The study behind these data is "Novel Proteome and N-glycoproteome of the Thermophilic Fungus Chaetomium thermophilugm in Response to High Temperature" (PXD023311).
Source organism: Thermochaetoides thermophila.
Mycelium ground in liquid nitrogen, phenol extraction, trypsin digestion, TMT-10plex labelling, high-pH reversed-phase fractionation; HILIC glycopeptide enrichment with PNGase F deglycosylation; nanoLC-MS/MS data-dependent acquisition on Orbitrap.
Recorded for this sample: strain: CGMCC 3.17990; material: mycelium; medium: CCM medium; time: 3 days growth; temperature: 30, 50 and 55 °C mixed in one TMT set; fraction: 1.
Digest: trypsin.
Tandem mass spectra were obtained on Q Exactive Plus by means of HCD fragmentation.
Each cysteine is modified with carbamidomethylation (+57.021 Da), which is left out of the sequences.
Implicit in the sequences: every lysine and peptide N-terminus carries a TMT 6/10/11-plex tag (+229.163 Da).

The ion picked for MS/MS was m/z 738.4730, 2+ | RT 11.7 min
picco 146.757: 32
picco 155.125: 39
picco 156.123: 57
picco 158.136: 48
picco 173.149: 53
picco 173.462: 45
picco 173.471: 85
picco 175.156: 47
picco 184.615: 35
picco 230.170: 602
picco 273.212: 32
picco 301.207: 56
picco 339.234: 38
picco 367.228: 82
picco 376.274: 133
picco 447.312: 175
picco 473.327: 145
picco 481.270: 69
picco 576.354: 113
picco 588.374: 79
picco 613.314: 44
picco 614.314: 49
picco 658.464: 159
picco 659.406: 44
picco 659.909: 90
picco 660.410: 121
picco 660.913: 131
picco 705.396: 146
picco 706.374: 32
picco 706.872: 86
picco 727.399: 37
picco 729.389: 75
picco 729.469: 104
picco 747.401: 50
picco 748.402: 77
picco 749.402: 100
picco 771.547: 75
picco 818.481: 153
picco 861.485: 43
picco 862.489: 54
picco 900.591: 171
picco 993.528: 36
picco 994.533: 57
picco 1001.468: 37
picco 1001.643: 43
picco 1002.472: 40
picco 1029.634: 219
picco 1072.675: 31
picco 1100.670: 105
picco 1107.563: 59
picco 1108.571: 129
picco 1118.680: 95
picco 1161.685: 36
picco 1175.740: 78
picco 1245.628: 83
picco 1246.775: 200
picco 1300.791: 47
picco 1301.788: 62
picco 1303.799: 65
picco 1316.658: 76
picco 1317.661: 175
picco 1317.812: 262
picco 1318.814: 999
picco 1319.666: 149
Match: AKIEEAK
Est. probability: 99%
PTMs: only the fixed ones
Mass error: -0.9 ppm
Backbone bonds with an ion: 6 of 6
Neutral mass: 1474.931 Da
Residues the ladder does not order: none
Peak identities: 230.170 -> cleaved tag | 273.212 -> a1 | 301.207 -> b1 | 376.274 -> y1 | 447.312 -> y2 | 576.354 -> y3 | 588.374 -> y6²⁺ | 658.464 -> b2 | 705.396 -> y4 | 729.469 -> precursor-H2O²⁺ | 771.547 -> b3 | 818.481 -> y5 | 900.591 -> b4 | 1001.643 -> a5 | 1029.634 -> b5 | 1072.675 -> a6 | 1100.670 -> b6 | 1175.740 -> y6